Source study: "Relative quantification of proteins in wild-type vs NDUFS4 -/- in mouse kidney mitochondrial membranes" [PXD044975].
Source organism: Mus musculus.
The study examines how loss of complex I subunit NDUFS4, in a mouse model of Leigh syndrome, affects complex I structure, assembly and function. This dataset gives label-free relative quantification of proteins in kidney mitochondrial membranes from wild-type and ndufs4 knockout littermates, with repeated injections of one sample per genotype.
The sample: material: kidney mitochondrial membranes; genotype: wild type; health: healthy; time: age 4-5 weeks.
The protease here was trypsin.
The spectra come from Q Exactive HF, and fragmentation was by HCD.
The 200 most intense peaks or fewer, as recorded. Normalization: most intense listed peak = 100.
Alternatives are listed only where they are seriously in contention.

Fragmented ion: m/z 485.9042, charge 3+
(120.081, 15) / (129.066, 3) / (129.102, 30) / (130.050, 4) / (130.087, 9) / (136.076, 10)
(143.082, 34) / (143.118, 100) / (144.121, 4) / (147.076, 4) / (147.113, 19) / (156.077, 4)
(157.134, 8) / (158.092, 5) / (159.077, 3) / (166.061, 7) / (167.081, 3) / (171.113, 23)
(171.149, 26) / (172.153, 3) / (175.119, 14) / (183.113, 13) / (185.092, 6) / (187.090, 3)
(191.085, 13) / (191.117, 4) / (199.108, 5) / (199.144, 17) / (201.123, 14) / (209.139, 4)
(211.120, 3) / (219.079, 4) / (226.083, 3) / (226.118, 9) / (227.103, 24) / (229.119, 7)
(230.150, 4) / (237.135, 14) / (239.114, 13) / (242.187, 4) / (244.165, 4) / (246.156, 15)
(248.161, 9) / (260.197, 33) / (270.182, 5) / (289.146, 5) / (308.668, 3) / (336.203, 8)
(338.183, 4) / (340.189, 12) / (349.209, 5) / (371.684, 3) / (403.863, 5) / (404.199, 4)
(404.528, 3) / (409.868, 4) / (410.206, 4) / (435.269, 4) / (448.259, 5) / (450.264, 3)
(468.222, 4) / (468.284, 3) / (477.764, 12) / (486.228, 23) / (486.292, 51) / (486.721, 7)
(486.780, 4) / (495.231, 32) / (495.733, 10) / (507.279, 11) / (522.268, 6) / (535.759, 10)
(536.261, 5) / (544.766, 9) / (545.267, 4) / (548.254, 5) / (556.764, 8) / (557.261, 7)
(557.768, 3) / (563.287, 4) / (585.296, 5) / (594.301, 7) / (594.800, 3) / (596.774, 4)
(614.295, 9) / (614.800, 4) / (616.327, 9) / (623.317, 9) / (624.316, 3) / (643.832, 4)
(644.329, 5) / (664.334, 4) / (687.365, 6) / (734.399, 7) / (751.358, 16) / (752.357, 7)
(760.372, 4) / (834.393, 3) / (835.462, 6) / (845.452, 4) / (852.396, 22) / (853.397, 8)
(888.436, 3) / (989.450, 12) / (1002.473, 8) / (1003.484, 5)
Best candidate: LDPQNQHTFEAR (confidence 0.90)
Modifications: none; Monoisotopic mass: 1454.6902 Da; Precursor error: +0.4 ppm; Backbone bonds with an ion: 8 of 11; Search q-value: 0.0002; Protein: Nucleobindin-1 (Nucb1, Q02819); Protein positions: 140-151; Species: Mus musculus; Neutral mass: 1454.691 Da; Cleavage: one end was not made by the enzyme
Annotated peaks:
- 120.081: imm F
- 158.092: y1-NH3
- 175.119: y1
- 201.123: a2
- 229.119: b2
- 246.156: y2
- 371.684: y6-H2O^2
- 409.868: y10^3
- 410.206: y10^3 isotope
- 522.268: y4
- 556.764: y9-H2O^2
- 557.261: y9-H2O^2 isotope
- 596.774: b10-H2O^2
- 614.295: y10^2
- 614.800: y10^2 isotope
- 623.317: y5
- 624.316: y5 isotope
- 760.372: y6
- 888.436: y7
- 1002.473: y8
- 1003.484: y8 isotope